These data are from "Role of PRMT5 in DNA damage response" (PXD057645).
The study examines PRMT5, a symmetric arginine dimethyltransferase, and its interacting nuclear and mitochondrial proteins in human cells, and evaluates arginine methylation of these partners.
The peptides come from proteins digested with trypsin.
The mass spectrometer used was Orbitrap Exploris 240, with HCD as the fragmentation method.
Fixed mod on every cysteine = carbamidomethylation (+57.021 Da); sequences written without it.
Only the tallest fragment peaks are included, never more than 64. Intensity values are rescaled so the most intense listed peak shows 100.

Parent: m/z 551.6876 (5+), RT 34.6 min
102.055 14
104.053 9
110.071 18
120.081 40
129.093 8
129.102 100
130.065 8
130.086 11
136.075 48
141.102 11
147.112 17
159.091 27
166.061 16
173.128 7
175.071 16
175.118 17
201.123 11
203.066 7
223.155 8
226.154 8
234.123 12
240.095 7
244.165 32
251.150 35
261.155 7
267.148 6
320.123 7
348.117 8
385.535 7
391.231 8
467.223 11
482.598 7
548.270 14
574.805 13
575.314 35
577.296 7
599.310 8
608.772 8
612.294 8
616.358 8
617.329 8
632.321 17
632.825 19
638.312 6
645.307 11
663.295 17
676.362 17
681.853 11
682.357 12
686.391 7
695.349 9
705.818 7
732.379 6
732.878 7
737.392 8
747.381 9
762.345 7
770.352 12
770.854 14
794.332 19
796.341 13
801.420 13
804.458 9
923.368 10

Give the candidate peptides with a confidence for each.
{"LHSEPSKKGETPTVDGTWKTPSFPK": 0.99}

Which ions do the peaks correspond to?
147.112 -> y1; 244.165 -> y2; 391.231 -> y3; 575.314 -> y5; 676.362 -> y6; 804.458 -> y7; 574.805 -> y10^2+; 632.321 -> y11^2+; 681.853 -> y12^2+; 732.379 -> y13^2+; 251.150 -> b2; 467.223 -> b4; 129.102 -> y1-18; 130.086 -> y1-17; 226.154 -> y2-18; 737.392 -> b14-18^2+; 223.155 -> a2; 102.055 -> imm E; 110.071 -> imm H; 120.081 -> imm F; 159.091 -> imm W; 632.825 -> y11^2+ isotope; 682.357 -> y12^2+ isotope; 732.878 -> y13^2+ isotope